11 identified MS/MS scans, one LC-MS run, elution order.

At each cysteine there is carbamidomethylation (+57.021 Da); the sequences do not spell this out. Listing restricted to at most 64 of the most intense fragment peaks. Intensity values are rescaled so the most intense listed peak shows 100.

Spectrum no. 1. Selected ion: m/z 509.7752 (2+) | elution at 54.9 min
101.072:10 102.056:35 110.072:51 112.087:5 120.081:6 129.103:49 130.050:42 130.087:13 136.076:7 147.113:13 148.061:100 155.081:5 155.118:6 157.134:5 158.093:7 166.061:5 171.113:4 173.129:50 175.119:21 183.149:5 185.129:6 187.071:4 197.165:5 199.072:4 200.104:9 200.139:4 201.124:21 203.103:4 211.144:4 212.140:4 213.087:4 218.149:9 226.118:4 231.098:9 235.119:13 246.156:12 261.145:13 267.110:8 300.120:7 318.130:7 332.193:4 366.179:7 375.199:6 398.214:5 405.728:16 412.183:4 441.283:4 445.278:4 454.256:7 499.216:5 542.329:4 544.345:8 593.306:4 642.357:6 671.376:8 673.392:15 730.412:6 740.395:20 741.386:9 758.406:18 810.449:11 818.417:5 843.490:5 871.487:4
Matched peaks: 101.072 immonium Q, 102.056 immonium E, 130.050 y1-H2O, 148.061 y1, 212.140 b4-H2O^2, 261.145 y2, 300.120 internal TES-H2O, 318.130 internal TES, 441.283 b4, 542.329 b5, 671.376 b6, 730.412 a7, 740.395 b7-H2O, 741.386 b7-NH3, 758.406 b7, 843.490 a8, 871.487 b8
Likeliest peptide: KIAQTESLE
How sure: 99%
Formula: C43H75N11O17
Protein's organism: Bordetella bronchiseptica
Observed mass: 1017.536 Da

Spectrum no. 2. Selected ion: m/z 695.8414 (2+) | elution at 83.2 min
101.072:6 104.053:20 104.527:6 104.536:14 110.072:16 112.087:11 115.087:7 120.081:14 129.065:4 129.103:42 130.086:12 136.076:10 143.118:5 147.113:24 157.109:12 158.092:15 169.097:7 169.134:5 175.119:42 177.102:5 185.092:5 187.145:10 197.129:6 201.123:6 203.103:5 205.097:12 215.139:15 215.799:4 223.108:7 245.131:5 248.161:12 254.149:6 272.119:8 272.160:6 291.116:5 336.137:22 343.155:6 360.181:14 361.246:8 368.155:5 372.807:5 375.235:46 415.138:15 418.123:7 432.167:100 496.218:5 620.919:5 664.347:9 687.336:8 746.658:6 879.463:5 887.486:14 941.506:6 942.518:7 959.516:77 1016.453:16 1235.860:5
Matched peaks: 112.087 immonium R-NH3, 157.109 y1-H2O, 158.092 y1-NH3, 169.097 internal PA, 175.119 y1, 187.145 internal TL-CO, 197.129 internal TL-H2O, 201.123 internal LS, 215.139 internal TL, 375.235 y3, 415.138 b3-NH3, 432.167 b3, 941.506 y9-H2O, 959.516 y9, 1016.453 b9
Likeliest peptide: RCDPATLSDSLR
How sure: 90%
Formula: C55H95N19O21S
Protein's organism: Bordetella bronchiseptica
Observed mass: 1389.668 Da

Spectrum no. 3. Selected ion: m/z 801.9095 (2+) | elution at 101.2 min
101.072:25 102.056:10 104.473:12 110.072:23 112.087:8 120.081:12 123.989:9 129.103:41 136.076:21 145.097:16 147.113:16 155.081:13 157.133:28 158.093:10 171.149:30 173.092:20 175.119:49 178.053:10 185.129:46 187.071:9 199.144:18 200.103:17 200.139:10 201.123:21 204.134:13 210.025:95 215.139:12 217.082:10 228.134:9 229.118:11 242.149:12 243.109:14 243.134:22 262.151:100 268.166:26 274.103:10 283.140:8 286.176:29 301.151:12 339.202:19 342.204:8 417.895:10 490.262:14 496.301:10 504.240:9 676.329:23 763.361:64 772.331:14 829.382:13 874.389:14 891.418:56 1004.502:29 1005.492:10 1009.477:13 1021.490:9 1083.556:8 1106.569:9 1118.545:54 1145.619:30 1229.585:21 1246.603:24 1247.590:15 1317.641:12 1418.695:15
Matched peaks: 101.072 immonium Q, 102.056 immonium E, 112.087 immonium R-NH3, 145.097 internal AT-CO, 155.081 internal AT-H2O, 157.133 a2, 158.093 y1-NH3, 173.092 internal AT, 175.119 y1, 185.129 b2, 187.071 internal GE, 200.103 internal AQ, 200.139 internal NL-CO, 201.123 internal LD-CO, 215.139 internal EL-CO, 228.134 internal NL, 229.118 internal LD, 242.149 internal LQ, 243.109 internal QN, 243.134 internal EL, 262.151 y2, 268.166 b3-H2O, 274.103 internal SGE, 283.140 internal TAQ-H2O, 286.176 b3, 301.151 internal TAQ, 339.202 b4-H2O, 490.262 y4, 676.329 y6, 763.361 y7, 874.389 y8-NH3, 891.418 y8, 1004.502 y9, 1118.545 y10, 1229.585 y11-NH3, 1246.603 y11, 1317.641 y12, 1418.695 y13
Likeliest peptide: LATAQNLQSGELDSR
How sure: 99%
Formula: C65H111N21O26
Protein's organism: Bordetella bronchiseptica
Observed mass: 1601.804 Da

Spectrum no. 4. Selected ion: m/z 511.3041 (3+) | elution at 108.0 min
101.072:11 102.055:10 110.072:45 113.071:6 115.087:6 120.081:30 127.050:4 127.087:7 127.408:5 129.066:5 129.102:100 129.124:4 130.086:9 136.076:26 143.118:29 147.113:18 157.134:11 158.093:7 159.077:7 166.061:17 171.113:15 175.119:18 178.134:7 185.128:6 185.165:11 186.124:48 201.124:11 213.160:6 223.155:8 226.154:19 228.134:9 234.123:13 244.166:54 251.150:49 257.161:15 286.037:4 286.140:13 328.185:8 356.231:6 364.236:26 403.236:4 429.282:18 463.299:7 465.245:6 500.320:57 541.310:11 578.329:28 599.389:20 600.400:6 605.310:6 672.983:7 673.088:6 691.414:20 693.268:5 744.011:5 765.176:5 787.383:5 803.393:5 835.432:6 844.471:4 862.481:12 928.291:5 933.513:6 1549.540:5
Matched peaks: 101.072 internal GA-CO, 110.072 immonium H, 129.066 internal GA, 129.102 y1-H2O, 130.086 y1-NH3, 143.118 internal AV-CO, 147.113 y1, 171.113 internal AV, 185.165 internal LV-CO, 186.124 internal GK, 213.160 internal LV, 223.155 a2, 226.154 y2-H2O, 228.134 internal LN, 244.166 y2, 251.150 b2, 257.161 internal AGK, 328.185 internal LVD, 356.231 internal VAGK, 364.236 b3, 403.236 b7^2, 429.282 y4, 463.299 b4, 465.245 internal HLVD, 500.320 y5, 578.329 b5, 599.389 y6, 691.414 b6, 844.471 b8-H2O, 862.481 b8, 933.513 b9
Likeliest peptide: LHLVDLNGAVAGKPK
How sure: 99%
Formula: C69H118N20O19
Protein's organism: Bordetella bronchiseptica
Observed mass: 1530.890 Da

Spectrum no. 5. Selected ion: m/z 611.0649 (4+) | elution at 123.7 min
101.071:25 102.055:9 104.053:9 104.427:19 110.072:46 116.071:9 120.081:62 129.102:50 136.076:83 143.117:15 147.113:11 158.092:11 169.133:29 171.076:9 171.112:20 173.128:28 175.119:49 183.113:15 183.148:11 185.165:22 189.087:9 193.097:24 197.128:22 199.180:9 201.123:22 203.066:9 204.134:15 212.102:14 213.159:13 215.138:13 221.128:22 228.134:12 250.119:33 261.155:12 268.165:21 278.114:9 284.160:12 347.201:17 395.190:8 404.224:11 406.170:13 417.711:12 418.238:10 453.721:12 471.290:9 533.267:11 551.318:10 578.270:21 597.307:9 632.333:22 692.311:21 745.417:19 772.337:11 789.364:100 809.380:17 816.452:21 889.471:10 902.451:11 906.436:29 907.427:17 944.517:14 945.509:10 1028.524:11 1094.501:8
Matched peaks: 104.053 immonium M, 110.072 immonium H, 120.081 immonium F, 158.092 y1-NH3, 173.128 a2, 175.119 y1, 183.113 b2-H2O, 201.123 b2, 268.165 internal PVA, 284.160 b3-H2O, 347.201 y3, 395.190 y7^2, 418.238 y4, 578.270 y5, 692.311 y6, 772.337 y7-NH3, 789.364 y7, 902.451 y8
Likeliest peptide: ISTFPTHAASKPVAMIPNCAATR
How sure: 90%
Formula: C106H173N31O31S2
Protein's organism: Bordetella bronchiseptica
Observed mass: 2440.230 Da

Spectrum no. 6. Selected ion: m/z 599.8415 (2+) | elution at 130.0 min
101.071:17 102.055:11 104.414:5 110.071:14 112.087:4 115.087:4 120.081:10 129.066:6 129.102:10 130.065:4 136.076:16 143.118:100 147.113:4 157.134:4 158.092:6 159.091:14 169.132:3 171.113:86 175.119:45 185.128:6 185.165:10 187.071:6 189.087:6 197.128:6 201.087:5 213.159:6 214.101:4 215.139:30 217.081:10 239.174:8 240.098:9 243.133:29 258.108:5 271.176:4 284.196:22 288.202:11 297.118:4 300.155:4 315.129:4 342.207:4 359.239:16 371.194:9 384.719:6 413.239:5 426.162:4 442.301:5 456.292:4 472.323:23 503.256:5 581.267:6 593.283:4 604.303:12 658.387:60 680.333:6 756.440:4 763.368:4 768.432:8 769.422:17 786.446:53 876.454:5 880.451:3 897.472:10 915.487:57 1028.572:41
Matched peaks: 101.071 immonium Q, 102.055 immonium E, 112.087 immonium R-NH3, 143.118 a2, 157.134 internal LA-CO, 158.092 y1-NH3, 171.113 b2, 175.119 y1, 185.128 internal LA, 185.165 internal VL-CO, 187.071 internal GE, 213.159 internal VL, 215.139 internal LE-CO, 240.098 internal EQ-H2O, 243.133 internal LE, 258.108 internal EQ, 271.176 y2-NH3, 284.196 b3, 288.202 y2, 297.118 internal EQG-H2O, 300.155 internal GEL, 315.129 internal EQG, 359.239 y3, 371.194 internal LEQ, 384.719 y7-H2O^2, 413.239 b4, 472.323 y4, 658.387 y6, 768.432 y7-H2O, 769.422 y7-NH3, 786.446 y7, 897.472 y8-H2O, 915.487 y8, 1028.572 y9
Likeliest peptide: AVLEQGELAIR
How sure: 99%
Formula: C52H91N15O17
Protein's organism: Bordetella bronchiseptica
Observed mass: 1197.668 Da

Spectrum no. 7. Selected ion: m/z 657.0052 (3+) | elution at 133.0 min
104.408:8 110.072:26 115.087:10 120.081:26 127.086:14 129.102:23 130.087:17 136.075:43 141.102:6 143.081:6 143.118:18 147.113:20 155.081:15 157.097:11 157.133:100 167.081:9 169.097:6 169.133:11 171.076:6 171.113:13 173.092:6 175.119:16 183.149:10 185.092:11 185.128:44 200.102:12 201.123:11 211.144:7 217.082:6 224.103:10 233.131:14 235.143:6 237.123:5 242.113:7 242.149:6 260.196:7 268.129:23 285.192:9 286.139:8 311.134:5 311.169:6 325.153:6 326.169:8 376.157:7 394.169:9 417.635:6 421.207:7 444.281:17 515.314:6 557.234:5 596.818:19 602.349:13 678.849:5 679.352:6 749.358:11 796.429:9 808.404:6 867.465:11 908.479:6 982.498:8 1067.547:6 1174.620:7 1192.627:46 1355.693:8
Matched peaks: 110.072 immonium H, 127.086 internal GP-CO, 129.102 y1-H2O, 130.087 y1-NH3, 136.075 immonium Y, 141.102 internal AP-CO, 147.113 y1, 155.081 internal GP, 157.097 internal PS-CO, 157.133 a2, 167.081 internal PS-H2O, 169.097 internal AP, 183.149 internal PL-CO, 185.092 internal PS, 185.128 b2, 201.123 internal LS, 211.144 internal PL, 224.103 internal SGP-H2O, 242.113 internal SGP, 260.196 y2, 268.129 internal PST-H2O, 286.139 internal PST, 311.169 b4-H2O, 326.169 internal PLD, 444.281 y4, 515.314 y5, 596.818 y12^2, 602.349 y6, 796.429 y8, 867.465 y9, 982.498 y10, 1174.620 y12-H2O, 1192.627 y12, 1355.693 y13
Likeliest peptide: ALSGPSTYPLDAGHSAPSLK
How sure: 99%
Formula: C87H137N23O29
Protein's organism: Bordetella bronchiseptica
Observed mass: 1967.994 Da

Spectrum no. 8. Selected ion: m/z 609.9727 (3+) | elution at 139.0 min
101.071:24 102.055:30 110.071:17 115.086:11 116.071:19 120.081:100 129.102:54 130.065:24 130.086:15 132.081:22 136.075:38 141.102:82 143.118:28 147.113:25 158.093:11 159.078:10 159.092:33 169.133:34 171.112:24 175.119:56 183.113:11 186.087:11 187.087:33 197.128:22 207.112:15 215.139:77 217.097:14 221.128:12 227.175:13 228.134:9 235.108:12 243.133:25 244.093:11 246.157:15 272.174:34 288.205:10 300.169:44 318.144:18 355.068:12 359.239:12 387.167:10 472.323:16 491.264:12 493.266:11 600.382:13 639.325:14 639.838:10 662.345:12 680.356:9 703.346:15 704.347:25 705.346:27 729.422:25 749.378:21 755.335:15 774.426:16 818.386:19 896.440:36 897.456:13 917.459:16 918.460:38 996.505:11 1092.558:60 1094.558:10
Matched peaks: 102.055 immonium E, 120.081 immonium F, 158.093 y1-NH3, 175.119 y1, 215.139 a2, 243.133 b2, 662.345 y5, 749.378 y6, 896.440 y7, 1092.558 y9
Likeliest peptide: LESTFSAPVFSTEEKR
How sure: 90%
Formula: C81H126N20O28
Protein's organism: Bordetella bronchiseptica
Observed mass: 1826.896 Da

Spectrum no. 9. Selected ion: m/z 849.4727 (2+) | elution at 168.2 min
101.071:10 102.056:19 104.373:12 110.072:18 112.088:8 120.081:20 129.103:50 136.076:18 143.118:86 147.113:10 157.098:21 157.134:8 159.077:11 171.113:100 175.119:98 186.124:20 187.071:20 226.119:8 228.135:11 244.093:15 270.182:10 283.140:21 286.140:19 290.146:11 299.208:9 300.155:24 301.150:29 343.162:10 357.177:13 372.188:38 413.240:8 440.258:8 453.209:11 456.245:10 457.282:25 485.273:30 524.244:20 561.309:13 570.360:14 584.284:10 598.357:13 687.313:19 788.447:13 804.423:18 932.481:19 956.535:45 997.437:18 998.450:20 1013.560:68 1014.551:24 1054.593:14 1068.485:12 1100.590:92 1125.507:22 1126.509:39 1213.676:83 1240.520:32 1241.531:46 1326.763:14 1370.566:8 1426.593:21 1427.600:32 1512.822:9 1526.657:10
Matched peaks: 112.088 immonium R-NH3, 175.119 y1, 186.124 b2, 226.119 internal GPA, 228.135 internal GGI, 270.182 internal GIV, 283.140 b3-H2O, 300.155 internal DAI, 301.150 b3, 372.188 b4, 413.240 internal DAIL, 485.273 b5, 570.360 a6, 598.357 b6, 788.447 y8, 956.535 y10, 1013.560 y11, 1100.590 y12, 1213.676 y13, 1326.763 y14, 1512.822 y16
Likeliest peptide: GKDAILSGPAGGIVGMVR
How sure: 99%
Formula: C73H128N22O22S
Protein's organism: Bordetella bronchiseptica
Observed mass: 1696.931 Da

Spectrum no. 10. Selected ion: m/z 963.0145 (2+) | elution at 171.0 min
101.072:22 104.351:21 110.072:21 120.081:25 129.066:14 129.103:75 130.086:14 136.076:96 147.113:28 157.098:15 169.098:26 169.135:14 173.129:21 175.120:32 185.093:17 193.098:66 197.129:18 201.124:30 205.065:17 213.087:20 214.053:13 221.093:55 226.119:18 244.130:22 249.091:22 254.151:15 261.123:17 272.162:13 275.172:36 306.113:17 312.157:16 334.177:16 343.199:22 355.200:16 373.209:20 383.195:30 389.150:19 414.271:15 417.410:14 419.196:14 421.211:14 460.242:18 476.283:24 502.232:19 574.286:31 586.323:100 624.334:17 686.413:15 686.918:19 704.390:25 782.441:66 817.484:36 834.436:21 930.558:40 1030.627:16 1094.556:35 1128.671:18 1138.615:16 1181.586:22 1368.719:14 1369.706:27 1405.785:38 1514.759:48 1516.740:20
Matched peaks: 101.072 immonium Q, 129.103 y1-H2O, 130.086 y1-NH3, 147.113 y1, 197.129 b2-H2O, 254.151 b3-H2O, 272.162 b3, 275.172 y3, 306.113 internal TGM(+15.99), 312.157 internal VPD, 355.200 b4-CH4SO, 383.195 internal PAVD, 419.196 b4, 502.232 b5-H2O, 586.323 y6, 624.334 b7-CH4SO, 782.441 y8, 1138.615 y11, 1405.785 y14
Likeliest peptide: ITGM(+15.99)TPAVDLQPVPDVAGK
How sure: 90%
Formula: C84H141N21O28S
Protein's organism: Bordetella bronchiseptica
Observed mass: 1924.014 Da

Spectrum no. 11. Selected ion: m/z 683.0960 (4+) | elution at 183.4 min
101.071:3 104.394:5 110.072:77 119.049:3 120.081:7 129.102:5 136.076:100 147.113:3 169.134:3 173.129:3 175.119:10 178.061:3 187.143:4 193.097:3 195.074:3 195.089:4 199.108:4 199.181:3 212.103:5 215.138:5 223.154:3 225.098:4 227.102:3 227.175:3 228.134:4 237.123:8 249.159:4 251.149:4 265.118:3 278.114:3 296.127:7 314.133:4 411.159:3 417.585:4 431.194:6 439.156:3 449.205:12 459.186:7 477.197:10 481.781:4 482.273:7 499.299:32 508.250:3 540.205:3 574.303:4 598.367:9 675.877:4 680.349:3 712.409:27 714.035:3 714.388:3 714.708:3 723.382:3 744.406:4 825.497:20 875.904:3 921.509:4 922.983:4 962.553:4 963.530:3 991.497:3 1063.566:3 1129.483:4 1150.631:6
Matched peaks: 101.071 immonium Q, 110.072 immonium H, 136.076 immonium Y, 175.119 y1, 187.143 internal LT-CO, 195.074 b2-H2O, 195.089 internal GH, 212.103 internal PN, 215.138 internal LT, 223.154 internal IH-CO, 225.098 internal HS, 228.134 internal LN, 237.123 internal TY-CO, 251.149 internal IH, 265.118 internal TY, 296.127 b3-H2O, 314.133 b3, 411.159 internal TGHD, 439.156 internal GHDE, 449.205 a4, 459.186 b4-H2O, 477.197 b4, 481.781 y8^2, 482.273 y4-NH3, 499.299 y4, 598.367 y5, 675.877 y12^2, 680.349 y18^3, 712.409 y6, 714.035 y19^3, 744.406 y13^2, 825.497 y7, 875.904 b16-NH3^2, 922.983 y16^2, 962.553 y8, 1129.483 b10, 1150.631 y10
Likeliest peptide: (-17.03)-QTTYLTGHDEIHSLSTHLNVPNIR
How sure: 99%
Formula: C119H185N35O39
Protein's organism: Bordetella bronchiseptica
Observed mass: 2728.355 Da

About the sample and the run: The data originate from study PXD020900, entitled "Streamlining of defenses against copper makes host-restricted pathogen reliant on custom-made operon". Taxonomy: Bordetella bronchiseptica. Sample details: material: cells; medium: Stainer-Scholte medium. Proteins were proteolysed with trypsin. The spectra were recorded on Q Exactive.